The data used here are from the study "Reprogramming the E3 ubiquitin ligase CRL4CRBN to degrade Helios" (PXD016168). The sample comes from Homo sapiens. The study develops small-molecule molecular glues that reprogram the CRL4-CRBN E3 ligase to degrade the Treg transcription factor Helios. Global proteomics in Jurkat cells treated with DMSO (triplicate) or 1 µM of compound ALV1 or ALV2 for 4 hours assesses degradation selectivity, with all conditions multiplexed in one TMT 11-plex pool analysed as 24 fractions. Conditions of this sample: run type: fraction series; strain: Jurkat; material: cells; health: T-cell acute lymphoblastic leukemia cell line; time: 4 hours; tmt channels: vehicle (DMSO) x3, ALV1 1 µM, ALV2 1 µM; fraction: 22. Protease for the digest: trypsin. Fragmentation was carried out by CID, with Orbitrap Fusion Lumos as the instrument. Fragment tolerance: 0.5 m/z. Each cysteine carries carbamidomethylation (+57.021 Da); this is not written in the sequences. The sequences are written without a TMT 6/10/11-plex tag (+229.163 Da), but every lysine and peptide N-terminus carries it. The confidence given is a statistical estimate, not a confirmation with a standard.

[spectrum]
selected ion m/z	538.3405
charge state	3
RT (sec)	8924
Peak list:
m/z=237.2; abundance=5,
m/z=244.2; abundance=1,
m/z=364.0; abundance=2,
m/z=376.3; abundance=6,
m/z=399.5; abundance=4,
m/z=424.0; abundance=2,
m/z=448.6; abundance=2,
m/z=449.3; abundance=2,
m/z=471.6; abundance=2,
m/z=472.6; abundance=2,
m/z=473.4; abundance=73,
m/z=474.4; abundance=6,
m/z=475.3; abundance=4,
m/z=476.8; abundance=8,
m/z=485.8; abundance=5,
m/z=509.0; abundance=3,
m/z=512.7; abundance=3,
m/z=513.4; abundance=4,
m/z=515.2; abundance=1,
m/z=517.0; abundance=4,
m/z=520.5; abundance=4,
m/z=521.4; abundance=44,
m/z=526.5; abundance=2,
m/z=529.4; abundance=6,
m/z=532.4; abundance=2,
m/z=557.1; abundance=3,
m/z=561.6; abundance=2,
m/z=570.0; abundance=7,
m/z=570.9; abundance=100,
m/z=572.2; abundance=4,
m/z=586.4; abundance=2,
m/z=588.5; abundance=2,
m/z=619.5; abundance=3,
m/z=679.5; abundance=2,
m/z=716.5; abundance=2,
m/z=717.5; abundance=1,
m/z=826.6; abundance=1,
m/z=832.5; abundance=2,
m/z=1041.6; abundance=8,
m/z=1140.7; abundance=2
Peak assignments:
* 237.2 = y2^2
* 376.3 = y1
* 473.4 = y2
* 474.4 = y2 iso1
* 476.8 = b7-H2O^2
* 485.8 = b7^2
* 521.4 = b8^2
* 532.4 = p-H2O^3
* 570.9 = b9^2
* 619.5 = b10^2
* 826.6 = b5
* 1041.6 = b8
* 1140.7 = b9
Matches:
- LQLLESGAVPK (99%)
Modifications: only the fixed ones | Elemental formula: C68[13C]8H131N15[15N]2O20 | Share of listed intensity explained: 78% | From protein: Isoform 2 of Spastin (SPAST, Q9UBP0-2) | Protein positions: 192-202 | Taxon: Homo sapiens | Precursor neutral mass: 1612.000 Da